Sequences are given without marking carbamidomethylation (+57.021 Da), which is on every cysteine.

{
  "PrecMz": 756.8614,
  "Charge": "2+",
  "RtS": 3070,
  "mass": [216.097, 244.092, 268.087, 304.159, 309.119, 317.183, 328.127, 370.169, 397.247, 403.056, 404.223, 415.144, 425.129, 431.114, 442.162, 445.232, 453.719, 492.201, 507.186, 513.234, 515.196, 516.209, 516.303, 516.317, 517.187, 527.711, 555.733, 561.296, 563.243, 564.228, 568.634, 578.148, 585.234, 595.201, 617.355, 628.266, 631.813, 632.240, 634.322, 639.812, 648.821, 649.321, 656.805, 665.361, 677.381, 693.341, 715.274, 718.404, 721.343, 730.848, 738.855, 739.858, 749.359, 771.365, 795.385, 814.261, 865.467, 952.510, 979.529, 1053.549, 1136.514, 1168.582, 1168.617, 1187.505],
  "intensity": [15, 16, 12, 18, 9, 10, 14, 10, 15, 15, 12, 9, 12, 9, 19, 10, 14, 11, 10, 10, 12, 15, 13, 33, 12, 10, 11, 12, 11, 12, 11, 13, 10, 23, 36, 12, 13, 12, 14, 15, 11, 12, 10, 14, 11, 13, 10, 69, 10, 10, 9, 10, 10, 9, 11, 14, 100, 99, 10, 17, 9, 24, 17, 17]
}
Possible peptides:
* ESQDTSFTTLVER, probability 99%
Chemical formula: C63H101N17O26 | Mass error: -1.4 ppm | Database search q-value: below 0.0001 | Order not shown by the fragments: E1-S2, L10-V11, E12-R13
Annotated peaks: [(216.097, "int(SQ)"), (244.092, "int(QD)"), (304.159, "y(2)"), (442.162, "b(4)-H2O"), (516.317, "y(4)"), (617.355, "y(5)"), (639.812, "y(11)-H2O(2+)"), (648.821, "y(11)(2+)"), (649.321, "y(11)(2+) iso1"), (718.404, "y(6)"), (865.467, "y(7)"), (952.510, "y(8)"), (1053.549, "y(9)"), (1168.582, "y(10)")]

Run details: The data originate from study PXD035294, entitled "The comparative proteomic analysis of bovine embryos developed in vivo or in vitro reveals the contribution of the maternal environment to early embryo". Biological source: Bos taurus. The study compares the proteome of bovine embryos developed in vivo (recovered from superovulated, inseminated donors) with embryos produced in vitro, to assess the maternal contribution to early development. Pools of 4 grade-1 embryos at five stages (4-6 cell, 8-12 cell, morula, compact morula, blastocyst) were analysed by label-free quantitative nanoLC-MS/MS, with 3-4 pools per origin and stage. Conditions of this sample: material: pool of 4 embryos; time: 8-12 cell stage. Protease: trypsin. Instrument = timsTOF.